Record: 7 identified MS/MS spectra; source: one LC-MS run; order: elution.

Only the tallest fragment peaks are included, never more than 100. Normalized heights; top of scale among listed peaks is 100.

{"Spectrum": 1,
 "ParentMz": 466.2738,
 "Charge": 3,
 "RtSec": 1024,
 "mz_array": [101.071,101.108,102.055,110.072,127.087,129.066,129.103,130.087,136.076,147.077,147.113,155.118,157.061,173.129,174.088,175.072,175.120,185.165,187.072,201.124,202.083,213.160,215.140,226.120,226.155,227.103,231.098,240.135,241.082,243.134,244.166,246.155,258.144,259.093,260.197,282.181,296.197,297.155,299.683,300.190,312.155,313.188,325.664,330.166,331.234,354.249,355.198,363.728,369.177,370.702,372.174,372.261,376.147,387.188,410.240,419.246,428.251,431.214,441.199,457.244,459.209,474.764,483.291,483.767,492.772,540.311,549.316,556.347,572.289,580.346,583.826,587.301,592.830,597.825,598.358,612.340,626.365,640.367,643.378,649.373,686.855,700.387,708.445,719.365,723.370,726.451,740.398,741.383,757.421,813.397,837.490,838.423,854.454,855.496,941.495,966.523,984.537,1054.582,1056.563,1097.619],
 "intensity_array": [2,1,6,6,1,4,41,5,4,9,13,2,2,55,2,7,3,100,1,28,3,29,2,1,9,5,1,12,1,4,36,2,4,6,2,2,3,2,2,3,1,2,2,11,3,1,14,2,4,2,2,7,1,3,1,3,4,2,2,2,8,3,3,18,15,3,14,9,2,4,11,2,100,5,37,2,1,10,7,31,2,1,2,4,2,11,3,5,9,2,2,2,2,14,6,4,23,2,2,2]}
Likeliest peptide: VLSIEEKPEKPK
ID confidence: near certain
Chemical formula: C63H109N15O20; Theoretical neutral mass: 1395.7973 Da; Backbone bonds with an ion: 10 of 11; Precursor neutral mass: 1395.800 Da
Annotation: 592.830 = y(10) 2+; 185.165 = a(2); 173.129 = int. LS-CO; 129.103 = y(1)-H2O; 598.358 = y(5); 244.166 = y(2); 649.373 = y(11) 2+; 213.160 = b(2); 201.124 = int. LS; 984.537 = y(8); 483.767 = y(8)-H2O 2+; 492.772 = y(8) 2+; 355.198 = int. EKP; 549.316 = y(9) 2+; 855.496 = y(7); 147.113 = y(1); 240.135 = int. EK-H2O; 726.451 = y(6); 330.166 = int. SIE; 583.826 = y(10)-H2O 2+; 640.367 = y(11)-H2O 2+; 226.155 = y(2)-H2O; 459.209 = int. SIEE; 372.261 = y(3); 259.093 = int. EE; 102.055 = imm. E; 130.087 = y(1)-NH3; 227.103 = int. PE; 580.346 = y(5)-H2O; 258.144 = int. EK; 966.523 = y(8)-H2O; 428.251 = y(7) 2+; 369.177 = int. EEK-H2O; 243.134 = int. IE; 300.190 = b(3); 483.291 = y(4)-H2O; 540.311 = y(9)-H2O 2+; 419.246 = y(7)-H2O 2+; 387.188 = int. EEK; 215.140 = int. IE-CO; 837.490 = y(7)-H2O; 372.174 = int. IEE; 282.181 = b(3)-H2O; 1097.619 = y(9); 363.728 = y(6) 2+; 299.683 = y(5) 2+; 708.445 = y(6)-H2O; 101.108 = imm. K; 241.082 = int. EE-H2O; 312.155 = int. SIE-H2O; 354.249 = y(3)-H2O; 231.098 = int. EE-CO

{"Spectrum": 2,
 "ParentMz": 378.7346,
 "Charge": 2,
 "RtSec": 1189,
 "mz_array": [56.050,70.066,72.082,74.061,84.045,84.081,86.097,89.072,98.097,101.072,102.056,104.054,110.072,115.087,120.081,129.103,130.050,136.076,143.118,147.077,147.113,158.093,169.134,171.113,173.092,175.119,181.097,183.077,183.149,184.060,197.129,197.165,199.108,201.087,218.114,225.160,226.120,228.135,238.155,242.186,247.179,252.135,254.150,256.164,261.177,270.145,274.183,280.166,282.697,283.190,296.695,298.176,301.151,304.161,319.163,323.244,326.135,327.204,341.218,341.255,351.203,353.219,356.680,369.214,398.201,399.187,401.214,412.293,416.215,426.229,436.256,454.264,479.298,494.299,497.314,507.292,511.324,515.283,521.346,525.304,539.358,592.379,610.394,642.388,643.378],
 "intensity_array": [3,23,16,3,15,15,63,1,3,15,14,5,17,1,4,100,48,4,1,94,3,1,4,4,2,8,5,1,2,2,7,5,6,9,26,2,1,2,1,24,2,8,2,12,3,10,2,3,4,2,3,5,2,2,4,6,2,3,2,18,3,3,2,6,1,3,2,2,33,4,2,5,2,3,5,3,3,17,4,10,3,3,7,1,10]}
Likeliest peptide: LKVPTAQ
ID confidence: near certain
Chemical formula: C34H61N9O10; Theoretical neutral mass: 755.4541 Da; Backbone bonds with an ion: 6 of 6; Precursor neutral mass: 755.455 Da
Annotation: 147.077 = y(1); 86.097 = imm. L/I; 130.050 = y(1)-NH3; 416.215 = y(4); 218.114 = y(2); 242.186 = b(2); 70.066 = imm. P; 341.255 = b(3); 515.283 = y(5); 72.082 = imm. V; 84.045 = imm. Q-NH3; 84.081 = imm. K-NH3; 101.072 = imm. Q; 643.378 = y(6); 270.145 = int. PTA; 201.087 = y(2)-NH3; 252.135 = int. PTA-H2O; 197.129 = int. VP; 610.394 = b(6); 369.214 = int. VPTA; 199.108 = int. PT; 323.244 = b(3)-H2O; 298.176 = int. VPT; 181.097 = int. PT-H2O; 169.134 = int. VP-CO; 171.113 = int. PT-CO; 521.346 = b(5)-H2O; 319.163 = y(3); 74.061 = imm. T; 261.177 = b(5)-H2O 2+; 280.166 = int. VPT-H2O; 399.187 = y(4)-NH3; 539.358 = b(5); 296.695 = b(6)-H2O 2+; 592.379 = b(6)-H2O; 301.151 = y(3)-H2O; 225.160 = b(2)-NH3; 173.092 = int. TA; 398.201 = y(4)-H2O

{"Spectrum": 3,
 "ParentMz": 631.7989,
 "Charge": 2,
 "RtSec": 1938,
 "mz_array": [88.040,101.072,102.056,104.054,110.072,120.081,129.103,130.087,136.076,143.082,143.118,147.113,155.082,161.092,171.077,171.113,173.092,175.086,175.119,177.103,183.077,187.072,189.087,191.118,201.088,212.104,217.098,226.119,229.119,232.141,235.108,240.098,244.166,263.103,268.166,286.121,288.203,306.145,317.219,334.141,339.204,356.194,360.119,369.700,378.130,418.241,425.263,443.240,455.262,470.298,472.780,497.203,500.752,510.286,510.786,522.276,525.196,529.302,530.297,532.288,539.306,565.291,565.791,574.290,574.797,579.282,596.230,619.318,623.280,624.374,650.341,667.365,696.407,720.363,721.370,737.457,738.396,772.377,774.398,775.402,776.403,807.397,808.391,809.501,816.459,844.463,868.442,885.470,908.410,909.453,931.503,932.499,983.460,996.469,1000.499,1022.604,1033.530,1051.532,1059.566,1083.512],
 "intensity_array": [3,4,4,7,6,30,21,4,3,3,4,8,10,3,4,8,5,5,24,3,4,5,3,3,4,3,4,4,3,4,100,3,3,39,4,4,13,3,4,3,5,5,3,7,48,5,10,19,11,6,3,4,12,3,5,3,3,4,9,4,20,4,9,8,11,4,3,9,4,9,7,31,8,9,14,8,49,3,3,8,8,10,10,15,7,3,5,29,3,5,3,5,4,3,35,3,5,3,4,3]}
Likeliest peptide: DFDFAQNHLR
ID confidence: near certain
Chemical formula: C56H79N17O17; Theoretical neutral mass: 1261.5840 Da; Backbone bonds with an ion: 9 of 9; Precursor neutral mass: 1261.583 Da
Annotation: 235.108 = a(2); 738.396 = y(6); 378.130 = b(3); 263.103 = b(2); 1000.499 = y(8); 667.365 = y(5); 120.081 = imm. F; 885.470 = y(7); 175.119 = y(1); 539.306 = y(4); 443.240 = y(7) 2+; 721.370 = y(6)-NH3; 288.203 = y(2); 500.752 = y(8) 2+; 574.797 = y(9) 2+ 13C; 425.263 = y(3); 574.290 = y(9) 2+; 650.341 = y(5)-NH3; 369.700 = y(6) 2+; 110.072 = imm. H; 868.442 = y(7)-NH3; 497.203 = a(4); 101.072 = imm. Q; 334.141 = int. DFA; 596.230 = b(5); 88.040 = a(1); 525.196 = b(4); 522.276 = y(4)-NH3; 360.119 = b(3)-H2O
Probably mixed in: KVEIPGLASSTSTSNSVGR (3+, m/z 630.67): 232.141 = y(2); 418.241 = y(4); 470.298 = b(4); 532.288 = y(5); 619.318 = y(6); 624.374 = b(6); 720.363 = y(7); 737.457 = b(7); 807.397 = y(8)

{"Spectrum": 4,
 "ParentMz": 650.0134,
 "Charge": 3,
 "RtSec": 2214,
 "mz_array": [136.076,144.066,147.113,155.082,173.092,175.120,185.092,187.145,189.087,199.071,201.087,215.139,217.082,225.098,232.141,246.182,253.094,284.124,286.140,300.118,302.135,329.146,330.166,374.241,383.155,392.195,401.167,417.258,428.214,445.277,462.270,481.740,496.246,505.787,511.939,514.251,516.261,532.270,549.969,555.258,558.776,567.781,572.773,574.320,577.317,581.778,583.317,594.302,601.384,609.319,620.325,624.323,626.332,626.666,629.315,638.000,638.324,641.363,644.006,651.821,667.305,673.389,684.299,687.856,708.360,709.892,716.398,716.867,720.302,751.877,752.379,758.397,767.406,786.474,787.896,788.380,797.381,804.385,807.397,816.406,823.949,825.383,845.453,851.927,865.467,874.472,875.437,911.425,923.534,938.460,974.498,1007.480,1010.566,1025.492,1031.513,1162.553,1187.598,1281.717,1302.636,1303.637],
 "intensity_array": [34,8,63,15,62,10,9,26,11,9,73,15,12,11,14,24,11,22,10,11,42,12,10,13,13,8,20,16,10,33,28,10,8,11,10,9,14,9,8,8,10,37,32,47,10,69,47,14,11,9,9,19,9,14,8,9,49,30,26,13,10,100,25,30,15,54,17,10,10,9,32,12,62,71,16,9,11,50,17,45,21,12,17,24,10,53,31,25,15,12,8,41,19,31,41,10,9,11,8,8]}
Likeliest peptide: AETIDHGTLSHLVEAGAVK
ID confidence: near certain
Chemical formula: C84H138N24O29; Theoretical neutral mass: 1947.0062 Da; Backbone bonds with an ion: 17 of 18; Precursor neutral mass: 1947.018 Da
Annotation: 673.389 = y(7); 201.087 = b(2); 786.474 = y(8); 581.778 = b(11) 2+; 147.113 = y(1); 767.406 = y(15) 2+; 173.092 = a(2); 709.892 = y(14) 2+; 874.472 = y(17) 2+; 638.324 = b(12) 2+; 583.317 = y(17) 3+; 574.320 = y(6); 816.406 = b(16) 2+; 302.135 = b(3); 1007.480 = b(10)-H2O; 445.277 = y(5); 572.773 = b(11)-H2O 2+; 752.379 = b(14) 2+; 1025.492 = b(10); 687.856 = b(13) 2+; 641.363 = y(13) 2+; 462.270 = y(9) 2+; 644.006 = precursor-H2O 3+; 187.145 = int. TI-CO; 851.927 = b(17) 2+; 246.182 = y(2); 284.124 = b(3)-H2O; 823.949 = y(16) 2+; 1010.566 = y(10); 807.397 = b(16)-H2O 2+; 787.896 = b(15) 2+; 923.534 = y(9); 215.139 = int. TI; 626.666 = y(18) 3+ 13C; 374.241 = y(4); 938.460 = b(9); 758.397 = y(15)-H2O 2+; 825.383 = b(8); 329.146 = int. EAGA; 1281.717 = y(13); 225.098 = int. SH; 505.787 = y(10) 2+; 253.094 = int. DH; 797.381 = a(8); 667.305 = b(6); 865.467 = y(17)-H2O 2+; 330.166 = int. TID; 1162.553 = b(11); 626.332 = y(18) 3+; 629.315 = b(12)-H2O 2+

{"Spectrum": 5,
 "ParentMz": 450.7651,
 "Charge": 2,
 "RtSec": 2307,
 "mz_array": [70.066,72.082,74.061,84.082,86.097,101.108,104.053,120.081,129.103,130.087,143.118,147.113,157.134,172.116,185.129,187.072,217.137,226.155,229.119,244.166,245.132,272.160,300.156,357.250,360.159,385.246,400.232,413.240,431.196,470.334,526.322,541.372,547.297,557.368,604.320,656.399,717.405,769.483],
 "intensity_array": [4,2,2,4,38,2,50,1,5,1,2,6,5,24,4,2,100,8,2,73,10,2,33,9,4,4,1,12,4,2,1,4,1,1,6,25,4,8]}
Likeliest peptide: MIDAIIPK
ID confidence: near certain
Chemical formula: C41H73N9O11S; Theoretical neutral mass: 899.5150 Da; Backbone bonds with an ion: 7 of 7; Precursor neutral mass: 899.516 Da
Annotation: 217.137 = a(2); 244.166 = y(2); 104.053 = imm. M; 86.097 = imm. L/I; 300.156 = int. IDA; 656.399 = y(6); 413.240 = int. IDAI; 245.132 = b(2); 357.250 = y(3); 226.155 = y(2)-H2O; 769.483 = y(7); 147.113 = y(1); 129.103 = y(1)-H2O; 70.066 = imm. P; 541.372 = y(5); 431.196 = b(4); 360.159 = b(3); 385.246 = y(7) 2+; 84.082 = imm. K-NH3; 187.072 = int. DA; 101.108 = imm. K; 229.119 = int. ID; 470.334 = y(4); 130.087 = y(1)-NH3
Probably mixed in: ALIGFAGPR (2+, m/z 451.27): 185.129 = b(2); 400.232 = y(4); 547.297 = y(5); 604.320 = y(6); 717.405 = y(7)

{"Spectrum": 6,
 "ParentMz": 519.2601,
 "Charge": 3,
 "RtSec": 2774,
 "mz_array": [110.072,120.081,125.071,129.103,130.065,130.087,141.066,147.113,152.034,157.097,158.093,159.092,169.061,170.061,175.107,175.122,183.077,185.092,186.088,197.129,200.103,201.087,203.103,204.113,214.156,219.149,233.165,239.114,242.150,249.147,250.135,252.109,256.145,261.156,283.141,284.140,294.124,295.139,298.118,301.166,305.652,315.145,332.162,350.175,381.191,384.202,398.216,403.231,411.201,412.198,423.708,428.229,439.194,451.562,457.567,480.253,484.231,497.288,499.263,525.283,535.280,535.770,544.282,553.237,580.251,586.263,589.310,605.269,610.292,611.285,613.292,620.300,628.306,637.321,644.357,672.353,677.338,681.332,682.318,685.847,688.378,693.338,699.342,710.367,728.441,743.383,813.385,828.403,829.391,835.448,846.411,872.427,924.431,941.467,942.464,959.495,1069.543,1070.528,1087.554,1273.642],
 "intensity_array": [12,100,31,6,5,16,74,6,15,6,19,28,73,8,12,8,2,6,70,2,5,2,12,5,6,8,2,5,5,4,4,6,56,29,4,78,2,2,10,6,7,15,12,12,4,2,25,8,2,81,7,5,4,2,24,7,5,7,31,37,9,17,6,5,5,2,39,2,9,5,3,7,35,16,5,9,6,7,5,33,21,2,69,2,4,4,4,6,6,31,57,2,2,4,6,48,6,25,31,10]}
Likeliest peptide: ANPWQLFAETHNK
ID confidence: near certain
Chemical formula: C71H102N20O20; Theoretical neutral mass: 1554.7579 Da; Backbone bonds with an ion: 11 of 12; Precursor neutral mass: 1554.758 Da
Annotation: 120.081 = imm. F; 412.198 = int. PWQ; 284.140 = int. PW; 169.061 = b(2)-NH3; 186.088 = b(2); 699.342 = y(6); 846.411 = y(7); 256.145 = int. PW-CO; 959.495 = y(8); 525.283 = int. PWQL; 628.306 = y(5); 685.847 = y(11) 2+; 499.263 = y(4); 1087.554 = y(9); 261.156 = y(2); 159.092 = imm. W; 1070.528 = y(9)-NH3; 398.216 = y(3); 457.567 = y(11) 3+; 158.093 = a(2); 535.770 = y(9)-NH3 2+; 130.087 = y(1)-NH3; 637.321 = y(10) 2+; 315.145 = int. WQ; 110.072 = imm. H; 350.175 = y(6) 2+; 1273.642 = y(10); 672.353 = int. PWQLF; 610.292 = y(5)-H2O; 535.280 = y(9)-H2O 2+; 170.061 = b(2)-NH3 13C; 480.253 = y(8) 2+; 305.652 = y(5)-H2O 2+; 423.708 = y(7) 2+; 681.332 = y(6)-H2O; 129.103 = y(1)-H2O; 677.338 = y(11)-NH3 2+; 147.113 = y(1); 1069.543 = y(9)-H2O; 214.156 = int. QL-CO; 828.403 = y(7)-H2O; 829.391 = y(7)-NH3; 544.282 = y(9) 2+; 942.464 = y(8)-NH3; 252.109 = int. HN; 428.229 = int. WQL; 682.318 = y(6)-NH3; 242.150 = int. QL; 611.285 = y(5)-NH3; 239.114 = int. TH; 580.251 = b(5)-NH3; 743.383 = int. PWQLFA; 250.135 = y(4) 2+; 283.141 = b(3); 381.191 = y(3)-NH3; 439.194 = int. AETH; 201.087 = int. AE; 693.338 = b(6)-NH3; 183.077 = int. AE-H2O; 710.367 = b(6)

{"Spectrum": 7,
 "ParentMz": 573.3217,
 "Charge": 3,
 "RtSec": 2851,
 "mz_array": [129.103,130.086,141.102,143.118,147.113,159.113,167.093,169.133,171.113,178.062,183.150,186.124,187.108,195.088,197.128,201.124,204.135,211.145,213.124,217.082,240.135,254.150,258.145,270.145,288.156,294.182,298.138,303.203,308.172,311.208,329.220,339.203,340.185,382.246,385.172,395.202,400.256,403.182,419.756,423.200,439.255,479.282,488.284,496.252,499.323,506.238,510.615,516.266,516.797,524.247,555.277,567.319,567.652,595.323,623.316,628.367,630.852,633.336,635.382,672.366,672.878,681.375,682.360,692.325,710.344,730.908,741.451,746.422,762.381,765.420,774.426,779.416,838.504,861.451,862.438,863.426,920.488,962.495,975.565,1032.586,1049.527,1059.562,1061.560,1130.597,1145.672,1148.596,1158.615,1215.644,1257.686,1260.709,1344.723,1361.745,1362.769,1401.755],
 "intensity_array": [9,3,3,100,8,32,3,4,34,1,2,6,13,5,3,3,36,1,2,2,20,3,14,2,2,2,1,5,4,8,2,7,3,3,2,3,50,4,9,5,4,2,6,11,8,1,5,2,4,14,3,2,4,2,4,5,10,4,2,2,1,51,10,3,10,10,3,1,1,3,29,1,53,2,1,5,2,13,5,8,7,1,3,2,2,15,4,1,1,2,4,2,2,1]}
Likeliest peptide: GLSVTDLGHPIEVPVGK
ID confidence: near certain
Chemical formula: C77H128N20O24; Theoretical neutral mass: 1716.9410 Da; Backbone bonds with an ion: 15 of 16; Precursor neutral mass: 1716.943 Da
Annotation: 143.118 = a(2); 838.504 = y(8); 681.375 = y(13) 2+; 400.256 = y(4); 204.135 = y(2); 171.113 = b(2); 774.426 = y(15) 2+; 240.135 = b(3)-H2O; 258.145 = b(3); 187.108 = y(2)-NH3; 730.908 = y(14) 2+; 630.852 = y(12) 2+; 129.103 = y(1)-H2O; 419.756 = y(8) 2+; 1032.586 = y(10); 499.323 = y(5); 147.113 = y(1); 339.203 = b(4)-H2O; 186.124 = y(2)-H2O; 488.284 = y(9) 2+; 628.367 = y(6); 195.088 = int. GH; 303.203 = y(3); 975.565 = y(9); 423.200 = int. DLGH; 1344.723 = y(13)-NH3; 308.172 = int. LGH; 439.255 = int. PIEV; 516.797 = y(10) 2+; 169.133 = int. VP-CO; 403.182 = int. SVTD; 567.652 = precursor-NH3 3+; 382.246 = y(4)-H2O; 340.185 = int. PIE; 130.086 = y(1)-NH3; 765.420 = y(15)-H2O 2+; 167.093 = int. GH-CO; 741.451 = y(7); 197.128 = int. VP; 201.124 = int. LS; 254.150 = int. PVG; 555.277 = b(6)-H2O; 672.366 = y(13)-H2O 2+; 567.319 = precursor-H2O 3+; 635.382 = int. PIEVPV; 183.150 = int. PI-CO; 217.082 = int. TD; 1361.745 = y(13); 1145.672 = y(11); 1362.769 = y(13) 13C; 288.156 = int. SVT; 270.145 = int. SVT-H2O; 479.282 = y(9)-H2O 2+; 672.878 = y(13)-H2O 2+ 13C; 211.145 = int. PI; 862.438 = b(9)-H2O

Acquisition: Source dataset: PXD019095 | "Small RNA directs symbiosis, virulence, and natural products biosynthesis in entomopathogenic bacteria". Organism: Photorhabdus laumondii. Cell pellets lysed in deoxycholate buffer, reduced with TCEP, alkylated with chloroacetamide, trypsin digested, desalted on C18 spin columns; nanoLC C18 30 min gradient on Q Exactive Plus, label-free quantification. Proteolysis: trypsin.